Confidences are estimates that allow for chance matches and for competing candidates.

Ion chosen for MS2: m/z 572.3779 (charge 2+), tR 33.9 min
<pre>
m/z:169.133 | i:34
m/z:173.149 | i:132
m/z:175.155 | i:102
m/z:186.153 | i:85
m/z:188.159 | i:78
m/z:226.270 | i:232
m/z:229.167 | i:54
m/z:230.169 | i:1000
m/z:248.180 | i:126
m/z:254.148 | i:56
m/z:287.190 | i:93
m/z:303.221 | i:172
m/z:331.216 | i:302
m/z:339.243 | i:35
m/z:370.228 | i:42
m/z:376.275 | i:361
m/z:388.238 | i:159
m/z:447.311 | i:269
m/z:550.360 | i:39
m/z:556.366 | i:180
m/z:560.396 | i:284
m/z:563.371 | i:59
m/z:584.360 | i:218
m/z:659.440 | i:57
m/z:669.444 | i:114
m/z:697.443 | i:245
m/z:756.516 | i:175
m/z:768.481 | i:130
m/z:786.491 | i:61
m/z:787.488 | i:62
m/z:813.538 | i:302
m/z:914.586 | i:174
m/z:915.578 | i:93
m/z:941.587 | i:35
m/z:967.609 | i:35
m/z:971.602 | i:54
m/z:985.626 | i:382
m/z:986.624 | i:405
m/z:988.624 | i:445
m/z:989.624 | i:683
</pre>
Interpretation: (+229.16)-TGPVLAK(+229.16)
Est. probability: 99%
PTMs: a TMT 6/10/11-plex tag on the N-terminus and a TMT 6/10/11-plex tag on K7; Formula: C47[13C]8H96N10[15N]2O13; Calculated monoisotopic mass: 1142.7429 Da; Precursor mass error: -1.4 ppm; Matched intensity: 54%; Cleavages seen: 5 of 6; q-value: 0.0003; Residues the ladder does not order: P3-V4
Fragment matches: y1 +K(+229.16) 376.28 | y2 +A 447.31 | y3 +L 560.40 | y5 +PV 756.52 | y6 +G 813.54 | b1 +(+229.16)-T 331.22 | b2 +G 388.24 | b4 +PV 584.36 | b5 +L 697.44 | b6 +A 768.48 | b2-H2O 370.23 | a1 303.22 | a4 556.37 | a5 669.44 | prec-H2O++ 563.37 | internal-GPV 254.15 | cleaved tag 230.17

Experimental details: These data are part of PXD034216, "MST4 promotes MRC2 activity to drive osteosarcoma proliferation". The specimen is from Homo sapiens. Sample details: strain: SaOS-2; material: osteosarcoma cells; tmt mix: MST4 overexpression and empty vector control, three replicates each. Proteolytic enzyme: trypsin. Note that the data were acquired on Orbitrap Fusion with HCD fragmentation.